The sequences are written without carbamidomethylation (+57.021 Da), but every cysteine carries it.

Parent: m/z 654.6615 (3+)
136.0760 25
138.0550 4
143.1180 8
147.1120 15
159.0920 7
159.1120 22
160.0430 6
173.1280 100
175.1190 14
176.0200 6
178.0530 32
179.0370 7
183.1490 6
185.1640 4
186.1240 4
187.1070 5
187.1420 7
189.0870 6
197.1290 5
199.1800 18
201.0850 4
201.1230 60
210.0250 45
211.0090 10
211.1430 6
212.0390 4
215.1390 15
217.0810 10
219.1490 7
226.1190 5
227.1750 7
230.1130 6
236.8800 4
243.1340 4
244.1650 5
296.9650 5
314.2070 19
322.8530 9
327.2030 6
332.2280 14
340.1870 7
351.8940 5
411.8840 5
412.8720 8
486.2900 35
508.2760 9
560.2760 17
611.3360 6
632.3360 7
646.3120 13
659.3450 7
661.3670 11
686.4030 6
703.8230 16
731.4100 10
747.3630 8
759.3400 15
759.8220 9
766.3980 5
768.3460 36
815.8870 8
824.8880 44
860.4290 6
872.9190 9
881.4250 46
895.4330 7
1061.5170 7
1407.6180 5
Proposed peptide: SLLLEDETGEKDANDGKK
Est. probability: 0.99
Formula: C81H136N22O34
Theoretical neutral mass: 1960.9589 Da
Error: +1.9 ppm
Explained intensity: 52%
Measured neutral mass: 1960.963 Da
Assignments: 147.1120 is y1 | 173.1280 is a2 | 186.1240 is int(GK) | 199.1800 is int(LL-28) | 201.1230 is b2 | 215.1390 is int(LE-28) | 227.1750 is int(LL) | 243.1340 is int(LE) | 314.2070 is b3 | 332.2280 is y3 | 632.3360 is y6 | 646.3120 is y12(2+) | 703.8230 is y13(2+) | 747.3630 is y7 | 759.3400 is y14-18(2+) | 759.8220 is y14-17(2+) | 768.3460 is y14(2+) | 815.8870 is b15(2+) | 824.8880 is y15(2+) | 872.9190 is y16-17(2+) | 881.4250 is y16(2+) | 1061.5170 is y10

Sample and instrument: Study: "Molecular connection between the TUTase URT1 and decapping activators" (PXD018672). The sample comes from Arabidopsis thaliana. The peptides result from digestion with trypsin.